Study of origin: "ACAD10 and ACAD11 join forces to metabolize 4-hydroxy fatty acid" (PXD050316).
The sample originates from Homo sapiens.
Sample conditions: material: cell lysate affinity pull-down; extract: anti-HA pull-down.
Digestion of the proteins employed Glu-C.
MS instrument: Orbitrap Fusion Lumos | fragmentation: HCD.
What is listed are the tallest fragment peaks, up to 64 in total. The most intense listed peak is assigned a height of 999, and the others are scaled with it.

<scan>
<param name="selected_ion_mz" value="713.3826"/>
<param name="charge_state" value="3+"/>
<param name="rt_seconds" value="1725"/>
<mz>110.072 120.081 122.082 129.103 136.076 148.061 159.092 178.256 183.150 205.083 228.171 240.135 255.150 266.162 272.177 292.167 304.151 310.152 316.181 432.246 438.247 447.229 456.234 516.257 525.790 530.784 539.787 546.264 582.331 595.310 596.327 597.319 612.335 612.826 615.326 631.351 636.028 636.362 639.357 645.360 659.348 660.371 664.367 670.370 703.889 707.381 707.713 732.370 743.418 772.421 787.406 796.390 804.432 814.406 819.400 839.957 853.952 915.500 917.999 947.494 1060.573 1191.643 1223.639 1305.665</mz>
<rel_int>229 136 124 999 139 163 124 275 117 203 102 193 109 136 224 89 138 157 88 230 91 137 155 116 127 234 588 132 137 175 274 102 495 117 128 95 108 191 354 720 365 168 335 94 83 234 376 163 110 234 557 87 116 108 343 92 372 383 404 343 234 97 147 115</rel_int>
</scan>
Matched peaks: 148.061 y1 +E | 205.083 y2 +G | 304.151 y3 +V | 432.246 y4 +K | 595.310 y5 +Y | 732.370 y6 +H | 819.400 y7 +S | 947.494 y8 +K | 1060.573 y9 +I | 1223.639 y10 +Y | 612.335 y10++ | 546.264 b5 | 659.348 b6 +I | 787.406 b7 +Q | 915.500 b8 +K | 539.787 b9++ +Y | 1191.643 b10 +I | 596.327 b10++ | 660.371 b11++ +K | 703.889 b12++ +S | 772.421 b13++ +H | 853.952 b14++ +Y | 917.999 b15++ +K | 631.351 a6 | 707.381 parent-H2O+++ | 707.713 parent-NH3+++ | 228.171 int(KV) | 292.167 int(KY) | 516.257 int(KSHY) | 110.072 imm H | 136.076 imm Y
Candidate: SSRQSIQKYIKSHYKVGE, 0.99
Error: -0.9 ppm; Cleavages seen: 13 of 17; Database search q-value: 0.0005; Precursor neutral mass: 2137.126 Da; Cleavage: one end was not made by the enzyme; Stretches of unproven order: S1-S5